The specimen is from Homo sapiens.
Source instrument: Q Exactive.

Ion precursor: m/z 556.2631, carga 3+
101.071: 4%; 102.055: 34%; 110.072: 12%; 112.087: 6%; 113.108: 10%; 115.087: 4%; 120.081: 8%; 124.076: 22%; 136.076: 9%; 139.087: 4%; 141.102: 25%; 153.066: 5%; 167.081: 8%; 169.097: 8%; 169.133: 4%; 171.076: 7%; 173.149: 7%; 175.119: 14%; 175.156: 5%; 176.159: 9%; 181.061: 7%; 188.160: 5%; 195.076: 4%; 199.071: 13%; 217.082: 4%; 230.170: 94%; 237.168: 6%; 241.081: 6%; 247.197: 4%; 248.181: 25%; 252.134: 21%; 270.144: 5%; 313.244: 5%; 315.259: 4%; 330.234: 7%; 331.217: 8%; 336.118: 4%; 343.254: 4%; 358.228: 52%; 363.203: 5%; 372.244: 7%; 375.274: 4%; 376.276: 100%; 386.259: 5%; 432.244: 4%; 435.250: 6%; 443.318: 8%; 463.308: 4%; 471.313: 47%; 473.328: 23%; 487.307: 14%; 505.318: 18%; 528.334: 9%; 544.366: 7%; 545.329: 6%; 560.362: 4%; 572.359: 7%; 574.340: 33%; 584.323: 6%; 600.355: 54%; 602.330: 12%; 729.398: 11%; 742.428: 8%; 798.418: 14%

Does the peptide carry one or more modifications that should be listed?
Yes. What should be reported: a TMT 6/10/11-plex tag on the N-terminus, phosphorylation on S5, phosphorylation on S7 and a TMT 6/10/11-plex tag on K9.

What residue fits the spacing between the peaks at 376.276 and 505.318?
Taking the difference yields 129.042, in agreement with glutamate (E), residue mass 129.043.

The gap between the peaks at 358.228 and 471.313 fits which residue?
The observed gap, 113.085, agrees with the residue mass of leucine or isoleucine (L/I), 113.084.

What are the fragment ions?
- 376.28: y1+ +K[+229.1629]
- 505.32: y2+ +E
- 358.23: b1+ +[+229.1629]-Q
- 471.31: b2+ +L
- 600.36: b3+ +E
- 729.40: b4+ +E
- 487.31: y2-H2O+
- 574.34: y3-H3PO4+
- 798.42: b5-H3PO4+
- 330.23: a1+
- 443.32: a2+
- 572.36: a3+
- 101.07: imm(Q)
- 102.06: imm(E)
- 230.17: intact tag

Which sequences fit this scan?
1. [+229.1629]-QLEES[+79.9663]VS[+79.9663]EK[+229.1629] (0.99)

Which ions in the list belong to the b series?
b1, b2, b3 and b4.